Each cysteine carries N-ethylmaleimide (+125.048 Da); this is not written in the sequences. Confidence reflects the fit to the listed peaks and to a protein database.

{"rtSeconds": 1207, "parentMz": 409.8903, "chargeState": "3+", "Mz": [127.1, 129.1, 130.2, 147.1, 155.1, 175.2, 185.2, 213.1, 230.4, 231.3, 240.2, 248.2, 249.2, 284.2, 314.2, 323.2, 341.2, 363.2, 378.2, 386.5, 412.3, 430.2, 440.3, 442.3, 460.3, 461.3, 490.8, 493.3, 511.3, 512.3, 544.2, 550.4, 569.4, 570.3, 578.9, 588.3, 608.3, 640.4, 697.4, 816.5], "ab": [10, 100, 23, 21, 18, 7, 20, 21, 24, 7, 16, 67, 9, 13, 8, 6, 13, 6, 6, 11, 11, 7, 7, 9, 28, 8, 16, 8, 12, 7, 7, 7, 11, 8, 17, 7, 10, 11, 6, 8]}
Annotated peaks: none made
Proposed peptides: unassigned
Observed mass: 1226.649 Da

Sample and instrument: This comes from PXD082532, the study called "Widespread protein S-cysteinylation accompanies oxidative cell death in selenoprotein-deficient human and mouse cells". The study's record names Homo sapiens and Mus musculus. Recorded for this sample: extract: in-gel tryptic digest. The digesting enzyme was trypsin. Precursors were fragmented using HCD; instrument: Orbitrap Fusion Lumos. MS2 resolution: low (0.5 m/z tolerance).